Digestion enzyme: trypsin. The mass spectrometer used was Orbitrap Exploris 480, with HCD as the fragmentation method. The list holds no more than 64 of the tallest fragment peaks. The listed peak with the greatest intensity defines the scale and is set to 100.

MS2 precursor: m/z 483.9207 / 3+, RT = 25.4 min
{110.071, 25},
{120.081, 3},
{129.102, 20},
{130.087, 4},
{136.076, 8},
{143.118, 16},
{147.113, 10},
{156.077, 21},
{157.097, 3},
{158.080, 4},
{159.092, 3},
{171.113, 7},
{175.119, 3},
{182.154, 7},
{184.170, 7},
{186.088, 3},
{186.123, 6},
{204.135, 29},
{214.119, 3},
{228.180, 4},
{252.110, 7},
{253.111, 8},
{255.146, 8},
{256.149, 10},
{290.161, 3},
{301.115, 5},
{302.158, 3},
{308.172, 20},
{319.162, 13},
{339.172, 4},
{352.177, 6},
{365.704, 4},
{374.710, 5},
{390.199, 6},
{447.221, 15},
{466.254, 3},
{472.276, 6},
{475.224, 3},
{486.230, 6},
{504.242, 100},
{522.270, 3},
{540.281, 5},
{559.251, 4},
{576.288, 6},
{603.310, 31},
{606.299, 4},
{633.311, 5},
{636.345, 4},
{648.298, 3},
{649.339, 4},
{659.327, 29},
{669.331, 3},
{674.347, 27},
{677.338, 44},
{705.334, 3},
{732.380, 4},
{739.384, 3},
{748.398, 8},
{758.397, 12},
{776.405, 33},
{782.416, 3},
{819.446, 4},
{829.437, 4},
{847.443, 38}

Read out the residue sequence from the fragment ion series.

Precursor (3+) at m/z 483.9207: neutral mass 1448.740 Da.

y series, read from the C-terminus, starting from water plus a proton (19.018):
y1 147.113: +128.095 = K
y2 204.135: +57.022 = G
y3 319.162: +115.027 = D
y4 390.199: +71.037 = A
y5 447.221: +57.022 = G
y6 504.242: +57.021 = G
y7 603.310: +99.068 = V
y8 674.347: +71.037 = A
From the final y ion to the whole peptide (MH+): 775.40 = an unread stretch

b fragments, read from the N-terminus, starting with one proton (1.007):
b2 171.113: +170.106 = maybe A + V, or G + L/I; order not shown
b3 308.172: +137.059 = H
b 576.288: +268.116 = maybe H + M; order not shown
b 677.338: +101.050 = T
b 776.405: +99.067 = V
b 847.443: +71.038 = A

Sequence with mass gaps: (170.106 Da)H(268.116 Da)TVAVGGADGK.

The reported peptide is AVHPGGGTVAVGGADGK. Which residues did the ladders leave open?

170.106: AV, 170.106 by calculation
268.116: PGGG, 268.117 by calculation
Peptide mass: 1448.737 Da (calculated).

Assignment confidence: 99%
Peak assignments:
ion	m/z
immonium H	110.071
y1-H2O	129.102
y1-NH3	130.087
a2	143.118
y1	147.113
VG internal	157.097
b2	171.113
GGA internal	186.088
y2-H2O	186.123
y2	204.135
VGG internal	214.119
b3-H2O	290.161
GGAD internal	301.115
y7++	302.158
b3	308.172
y3	319.162
b8++	339.172
y4	390.199
y5	447.221
y6-H2O	486.230
y6	504.242
b7	576.288
y7	603.310
a8	649.339
b8-H2O	659.327
y8	674.347
b8	677.338
b9-H2O	758.397
b9	776.405
a10	819.446
b10-H2O	829.437
b10	847.443